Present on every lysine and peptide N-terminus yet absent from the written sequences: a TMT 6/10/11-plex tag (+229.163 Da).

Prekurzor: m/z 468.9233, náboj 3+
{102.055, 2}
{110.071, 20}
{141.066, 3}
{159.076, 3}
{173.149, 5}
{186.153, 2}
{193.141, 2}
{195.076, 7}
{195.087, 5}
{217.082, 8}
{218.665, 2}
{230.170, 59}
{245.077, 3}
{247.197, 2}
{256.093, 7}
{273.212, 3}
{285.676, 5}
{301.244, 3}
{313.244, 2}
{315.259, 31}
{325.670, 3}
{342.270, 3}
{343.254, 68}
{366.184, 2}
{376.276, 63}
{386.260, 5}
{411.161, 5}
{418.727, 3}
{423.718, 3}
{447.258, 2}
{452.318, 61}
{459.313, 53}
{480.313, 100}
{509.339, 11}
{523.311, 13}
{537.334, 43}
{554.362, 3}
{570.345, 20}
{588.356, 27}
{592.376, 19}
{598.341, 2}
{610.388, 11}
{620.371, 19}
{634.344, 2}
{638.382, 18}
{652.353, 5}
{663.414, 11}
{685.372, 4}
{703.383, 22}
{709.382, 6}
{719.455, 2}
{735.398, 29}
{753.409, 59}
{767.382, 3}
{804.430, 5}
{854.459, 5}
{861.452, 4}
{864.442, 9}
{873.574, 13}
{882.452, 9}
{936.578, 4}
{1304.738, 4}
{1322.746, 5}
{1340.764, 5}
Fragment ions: y_1 at 376.276 | y_2 at 523.311 | y_3 at 652.353 | y_4 at 767.382 | b_1 at 343.254 | b_2 at 480.313 | b_3 at 537.334 | b_4 at 638.382 | b_5 at 753.409 | b_6 at 882.452 | y_2-CH4SO at 459.313 | y_3-CH4SO at 588.356 | y_3-H2O at 634.344 | y_4-CH4SO at 703.383 | y_5-CH4SO at 804.430 | y_6-CH4SO at 861.452 | b_4-H2O at 620.371 | b_5-H2O at 735.398 | b_6-H2O at 864.442 | a_1 at 315.259 | a_2 at 452.318 | a_3 at 509.339 | a_4 at 610.388 | a_6 at 854.459 | int. GT-H2O at 141.066 | int. GT at 159.076 | int. HG at 195.087 | int. TD at 217.082 | int. DE at 245.077 | int. HGTD at 411.161 | imm E at 102.055 | imm H at 110.071 | tag ion at 230.170
Match: IHGTDEM[Oxidation]K (confidence 0.99)
Formula: C54[13C]8H103N13[15N]2O19S; Explained intensity: 83%

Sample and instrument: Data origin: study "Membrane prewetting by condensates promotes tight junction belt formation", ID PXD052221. The analysed material came from Canis lupus familiaris. APEX2 biotin-phenol labelling, SP3 digestion with trypsin, TMT10plex labelling, high-pH fractionation into 6 fractions, nanoLC on Orbitrap Fusion Lumos, data-dependent acquisition. The sample: strain: MDCK-II. The protease used was trypsin. For these measurements the instrument was Orbitrap Fusion Lumos.